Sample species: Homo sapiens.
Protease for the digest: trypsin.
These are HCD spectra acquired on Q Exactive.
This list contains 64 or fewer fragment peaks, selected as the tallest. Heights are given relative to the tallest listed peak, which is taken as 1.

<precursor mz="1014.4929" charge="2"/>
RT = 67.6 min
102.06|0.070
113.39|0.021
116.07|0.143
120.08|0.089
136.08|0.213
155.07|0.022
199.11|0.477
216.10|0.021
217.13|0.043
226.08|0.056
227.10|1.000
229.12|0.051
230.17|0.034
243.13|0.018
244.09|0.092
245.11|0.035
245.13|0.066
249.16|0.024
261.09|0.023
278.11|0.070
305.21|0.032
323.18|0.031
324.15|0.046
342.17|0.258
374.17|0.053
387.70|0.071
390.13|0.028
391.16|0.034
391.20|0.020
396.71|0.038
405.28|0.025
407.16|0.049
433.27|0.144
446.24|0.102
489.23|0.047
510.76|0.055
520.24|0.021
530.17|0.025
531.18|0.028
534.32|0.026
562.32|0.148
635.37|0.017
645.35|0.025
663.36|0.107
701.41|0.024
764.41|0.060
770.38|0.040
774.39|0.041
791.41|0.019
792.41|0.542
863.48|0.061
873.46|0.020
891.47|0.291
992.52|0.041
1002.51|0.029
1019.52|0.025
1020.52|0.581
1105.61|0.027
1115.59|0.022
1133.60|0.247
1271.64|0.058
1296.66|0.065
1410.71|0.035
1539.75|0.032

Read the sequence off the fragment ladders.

For the precursor at m/z 1014.4929 in charge state 2+, the neutral mass is 2026.971 Da.

Take water plus a proton (19.018) as the start and read the y series from the C-terminus:
y1 116.07: +97.05 = P
y2 245.11: +129.04 = E
y3 342.17: +97.06 = P
y4 489.23: +147.06 = F
End of the y ladder to MH+: 1538.75 = a gap (residues unknown)

Stepping through the b ions from the N-terminus, beginning from a proton (1.007):
b1 433.27: +432.26 = Q with the terminal +304.21
b2 562.32: +129.05 = E
b3 663.36: +101.04 = T
b4 792.41: +129.05 = E
b5 891.47: +99.06 = V
b6 1020.52: +129.05 = E
b7 1133.60: +113.08 = L/I
b8 1296.66: +163.06 = Y
b9 1410.71: +114.05 = N
b10 1539.75: +129.04 = E

(tmtpro)-QETEVELYNEFPEP matches; calculated mass 2026.970 Da. The ladders do not distinguish L from I.

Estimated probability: 0.99
Assignments: 227.10 is y2-H2O | 1020.52 is b6 | 792.41 is b4 | 891.47 is b5 | 342.17 is y3 | 1133.60 is b7 | 136.08 is Imm-Y | 562.32 is b2 | 433.27 is b1 | 116.07 is y1 | 663.36 is b3 | 244.09 is int(NE) | 120.08 is Imm-F | 102.06 is Imm-E | 278.11 is int(YN) | 245.13 is int(FP) | 1296.66 is b8 | 863.48 is a5 | 764.41 is a4 | 226.08 is int(NE-H2O) | 374.17 is int(EFP) | 229.12 is int(EV) | 407.16 is int(YNE) | 489.23 is y4 | 324.15 is y3-H2O | 217.13 is int(FP-CO) | 992.52 is a6 | 774.39 is b4-H2O | 1410.71 is b9 | 245.11 is y2 | 391.16 is int(NEF) | 1539.75 is b10 | 305.21 is cleaved tag | 1002.51 is b6-H2O | 1105.61 is a7 | 534.32 is a2 | 645.35 is b3-H2O | 405.28 is a1 | 1115.59 is b7-H2O | 520.24 is int(ELYN) | 216.10 is int(NE-CO) | 873.46 is b5-H2O | 391.20 is int(LYN) | 243.13 is int(EL) | 635.37 is a3